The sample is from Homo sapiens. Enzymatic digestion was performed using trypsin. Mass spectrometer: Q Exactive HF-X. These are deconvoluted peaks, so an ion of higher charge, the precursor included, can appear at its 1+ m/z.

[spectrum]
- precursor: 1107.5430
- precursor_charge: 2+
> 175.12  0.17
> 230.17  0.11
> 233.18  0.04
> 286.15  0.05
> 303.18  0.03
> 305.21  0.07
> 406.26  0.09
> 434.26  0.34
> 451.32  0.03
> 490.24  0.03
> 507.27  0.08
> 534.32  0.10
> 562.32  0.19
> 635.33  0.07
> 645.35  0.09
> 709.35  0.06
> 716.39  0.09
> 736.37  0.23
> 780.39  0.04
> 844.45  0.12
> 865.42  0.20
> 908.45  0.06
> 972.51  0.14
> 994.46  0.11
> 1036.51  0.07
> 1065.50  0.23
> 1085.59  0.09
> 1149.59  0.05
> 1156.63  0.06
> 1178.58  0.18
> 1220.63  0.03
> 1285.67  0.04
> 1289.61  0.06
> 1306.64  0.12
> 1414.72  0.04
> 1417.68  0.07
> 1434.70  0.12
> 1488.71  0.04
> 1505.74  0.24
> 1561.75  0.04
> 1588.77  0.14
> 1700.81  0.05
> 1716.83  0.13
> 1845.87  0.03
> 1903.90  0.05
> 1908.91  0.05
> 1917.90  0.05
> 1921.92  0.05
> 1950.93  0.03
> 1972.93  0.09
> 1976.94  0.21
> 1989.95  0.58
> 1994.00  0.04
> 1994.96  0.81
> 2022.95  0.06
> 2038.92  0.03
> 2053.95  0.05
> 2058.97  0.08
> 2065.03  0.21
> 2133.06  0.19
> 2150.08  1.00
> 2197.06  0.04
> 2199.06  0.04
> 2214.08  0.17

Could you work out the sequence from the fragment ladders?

Precursor m/z 1107.5430, charge 2+, neutral mass 2213.071 Da.

y ions, from the C-terminus, starting at water plus a proton (19.018):
y1 175.12: +156.10 = R
y2 303.18: +128.06 = Q
y4 507.27: +204.09 = tentatively F + G, order unknown
y5 635.33: +128.06 = Q
y6 736.37: +101.04 = T
y7 865.42: +129.05 = E
y8 994.46: +129.04 = E
y9 1065.50: +71.04 = A
y10 1178.58: +113.08 = L/I
y11 1306.64: +128.06 = Q
y12 1434.70: +128.06 = Q
y13 1505.74: +71.04 = A
From the final y ion to the whole peptide (MH+): 708.34 = an unresolved gap

b series, N-terminal residue first, counted from a proton (1.007):
b1 434.26: +433.25 = E with the terminal +304.21
b2 562.32: +128.06 = Q
b3 709.35: +147.03 = M(+15.99)
b4 780.39: +71.04 = A
b5 908.45: +128.06 = Q
b6 1036.51: +128.06 = Q
b7 1149.59: +113.08 = L/I
b8 1220.63: +71.04 = A

Together the steps give (tmtpro)-EQM(ox)AQQLAEETQ<gap 204.09>QR, with each open stretch written as its mass. Leu and Ile weigh the same, so both are written L.

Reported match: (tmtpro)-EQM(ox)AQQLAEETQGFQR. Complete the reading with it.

Gap 204.09 -> GF (204.090)
Peptide mass: 2213.071 Da (calculated).

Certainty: 0.99
Fragment assignments:
- y1 +R, 175.12
- y2 +Q, 303.18
- y4 +GF, 507.27
- y5 +Q, 635.33
- y6 +T, 736.37
- y7 +E, 865.42
- y8 +E, 994.46
- y9 +A, 1065.50
- y10 +L, 1178.58
- y11 +Q, 1306.64
- y12 +Q, 1434.70
- y13 +A, 1505.74
- b1 +(tmtpro)-E, 434.26
- b2 +Q, 562.32
- b3 +M(ox), 709.35
- b4 +A, 780.39
- b5 +Q, 908.45
- b6 +Q, 1036.51
- b7 +L, 1149.59
- b8 +A, 1220.63
- y2-NH3, 286.15
- y4-NH3, 490.24
- y11-NH3, 1289.61
- y12-NH3, 1417.68
- y13-NH3, 1488.71
- y14-CH4SO, 1588.77
- y15-CH4SO, 1716.83
- b3-CH4SO, 645.35
- b4-CH4SO, 716.39
- b5-CH4SO, 844.45
- b6-CH4SO, 972.51
- b7-CH4SO, 1085.59
- b8-CH4SO, 1156.63
- b9-CH4SO, 1285.67
- b10-CH4SO, 1414.72
- b11-H2O, 1561.75
- b15-NH3, 2022.95
- a1, 406.26
- a2, 534.32
- prec, 2214.08
- cleaved tag, 305.21